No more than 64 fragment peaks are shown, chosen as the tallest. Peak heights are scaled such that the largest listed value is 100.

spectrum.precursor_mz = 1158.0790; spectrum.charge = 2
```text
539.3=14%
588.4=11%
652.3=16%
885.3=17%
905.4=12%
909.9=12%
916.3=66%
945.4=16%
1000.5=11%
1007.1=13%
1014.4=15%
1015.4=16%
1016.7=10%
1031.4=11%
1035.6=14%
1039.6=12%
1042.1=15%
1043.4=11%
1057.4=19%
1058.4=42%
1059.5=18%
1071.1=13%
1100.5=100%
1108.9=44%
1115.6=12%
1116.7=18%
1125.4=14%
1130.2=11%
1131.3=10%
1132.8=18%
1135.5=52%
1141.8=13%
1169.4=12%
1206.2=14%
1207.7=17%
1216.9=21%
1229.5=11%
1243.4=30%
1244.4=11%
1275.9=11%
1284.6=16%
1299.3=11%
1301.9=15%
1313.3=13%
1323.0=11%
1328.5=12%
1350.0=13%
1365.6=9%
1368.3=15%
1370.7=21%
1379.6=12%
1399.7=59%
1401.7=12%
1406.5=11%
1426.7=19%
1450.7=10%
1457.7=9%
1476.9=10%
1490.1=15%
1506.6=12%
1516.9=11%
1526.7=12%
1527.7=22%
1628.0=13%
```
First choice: DK(tmt)EETLPLEDGWWGPGTR
Assignment confidence: tentative
Annotation:
916.3	y8
1031.4	y9
1370.7	y12
1100.5	y17++
945.4	b6
1284.6	b9
1399.7	b10
1014.4	a7 or y9-NH3

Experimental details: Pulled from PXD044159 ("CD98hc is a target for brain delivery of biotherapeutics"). Organism(s): Homo sapiens. Proteolysis was carried out with trypsin. Fragmentation: CID; instrument: Orbitrap Fusion. Fragment m/z values are accurate only to about 0.5.